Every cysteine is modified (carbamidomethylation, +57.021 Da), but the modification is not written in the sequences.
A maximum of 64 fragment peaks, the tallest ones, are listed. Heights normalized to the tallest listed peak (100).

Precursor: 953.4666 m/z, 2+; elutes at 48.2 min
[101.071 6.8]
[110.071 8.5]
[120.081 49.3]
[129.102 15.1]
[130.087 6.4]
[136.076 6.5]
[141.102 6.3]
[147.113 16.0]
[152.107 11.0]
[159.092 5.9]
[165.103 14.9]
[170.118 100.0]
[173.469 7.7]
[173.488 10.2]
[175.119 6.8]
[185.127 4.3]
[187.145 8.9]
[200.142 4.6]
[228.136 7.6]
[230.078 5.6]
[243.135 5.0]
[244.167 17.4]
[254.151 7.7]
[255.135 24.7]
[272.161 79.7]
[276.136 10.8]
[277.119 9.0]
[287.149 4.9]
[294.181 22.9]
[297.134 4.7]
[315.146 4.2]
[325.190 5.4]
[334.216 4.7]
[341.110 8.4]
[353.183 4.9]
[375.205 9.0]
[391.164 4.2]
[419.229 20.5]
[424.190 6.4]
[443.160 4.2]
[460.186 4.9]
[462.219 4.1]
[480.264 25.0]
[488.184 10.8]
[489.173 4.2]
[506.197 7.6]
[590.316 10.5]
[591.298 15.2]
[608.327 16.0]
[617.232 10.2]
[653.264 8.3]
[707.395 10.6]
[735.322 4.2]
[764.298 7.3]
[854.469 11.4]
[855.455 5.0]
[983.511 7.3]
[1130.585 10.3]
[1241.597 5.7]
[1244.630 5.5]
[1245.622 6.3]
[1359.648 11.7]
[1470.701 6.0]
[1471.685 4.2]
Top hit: GK(hib)FQDNFEFVQWFK (fairly high)
Mods: hydroxyisobutyrylation on K2 | Chemical formula: C93H124N20O24 | Monoisotopic mass: 1904.9097 Da | Explained intensity: 60% | Protein match: Microtubule-associated protein RP/EB family member 1 (Mapre1, Q61166) | Organism: Mus musculus | Measured neutral mass: 1904.919 Da
Fragment assignments: 101.071 Q immonium, 120.081 F immonium, 129.102 y1-H2O, 130.087 y1-NH3, 147.113 y1, 159.092 W immonium, 200.142 internal VQ-CO, 228.136 internal VQ, 230.078 internal DN, 244.167 a2, 254.151 b2-H2O, 255.135 b2-NH3, 272.161 b2, 276.136 internal FQ, 277.119 internal FE, 294.181 y2, 315.146 internal QW, 375.205 internal FVQ, 391.164 internal FQD, 419.229 b3, 424.190 internal FEF, 462.219 b7++, 480.264 y3, 590.316 y4-H2O, 591.298 y4-NH3, 608.327 y4, 707.395 y5, 854.469 y6, 983.511 y7, 1130.585 y8, 1244.630 y9, 1359.648 y10, 1470.701 y11-NH3

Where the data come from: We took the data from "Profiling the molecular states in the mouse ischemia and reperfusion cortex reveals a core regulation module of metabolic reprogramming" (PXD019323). Sample organism: Mus musculus. Peptides were generated by digestion with trypsin. The measurements used Q Exactive Plus as the mass spectrometer and HCD for fragmentation.